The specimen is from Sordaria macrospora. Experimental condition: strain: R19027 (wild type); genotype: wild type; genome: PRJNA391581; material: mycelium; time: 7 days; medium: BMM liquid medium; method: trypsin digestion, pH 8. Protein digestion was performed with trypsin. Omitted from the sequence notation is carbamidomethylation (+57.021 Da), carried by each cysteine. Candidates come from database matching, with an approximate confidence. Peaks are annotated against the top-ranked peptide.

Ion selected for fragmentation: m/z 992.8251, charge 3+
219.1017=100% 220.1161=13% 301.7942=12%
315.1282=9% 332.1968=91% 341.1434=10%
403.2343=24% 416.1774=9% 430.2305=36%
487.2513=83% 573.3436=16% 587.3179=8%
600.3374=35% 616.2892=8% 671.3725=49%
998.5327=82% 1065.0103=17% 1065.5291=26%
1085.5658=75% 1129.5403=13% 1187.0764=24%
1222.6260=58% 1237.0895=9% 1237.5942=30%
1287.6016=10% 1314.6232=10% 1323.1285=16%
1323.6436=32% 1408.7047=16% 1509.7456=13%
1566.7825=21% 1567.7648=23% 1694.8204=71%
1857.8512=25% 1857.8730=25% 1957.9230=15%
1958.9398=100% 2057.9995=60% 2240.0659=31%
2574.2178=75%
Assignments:
y4	430.2305
y5 +G	487.2513
y6 +L	600.3374
y7 +A	671.3725
y10 +PMV	998.5327
y11 +S	1085.5658
y12 +H	1222.6260
y13 +W	1408.7047
y14 +T	1509.7456
y15 +G	1566.7825
y17 +GA	1694.8204
y18 +Y	1857.8730
y19 +T	1958.9398
y20 +V	2057.9995
y21++ +A	1065.0103
y24++ +TDQ	1237.0895
y25 +T	2574.2178
y25++	1287.6016
y26++ +A	1323.1285
b3 +AFI	332.1968
b4 +A	403.2343
y22-NH3	2240.0659
y26-NH3++	1314.6232
b6-H2O	587.3179
internal DQA	315.1282
internal GPAD	341.1434
internal TDQA	416.1774
Suggested sequence: AFIATTDQAVTYGAGTWHSPMVALGPADK
Estimated confidence: firm
Mods: none | Formula: C134H202N34O41S | Calculated monoisotopic mass: 2975.4487 Da | Intensity explained: 76% | Bonds covered: 18 of 28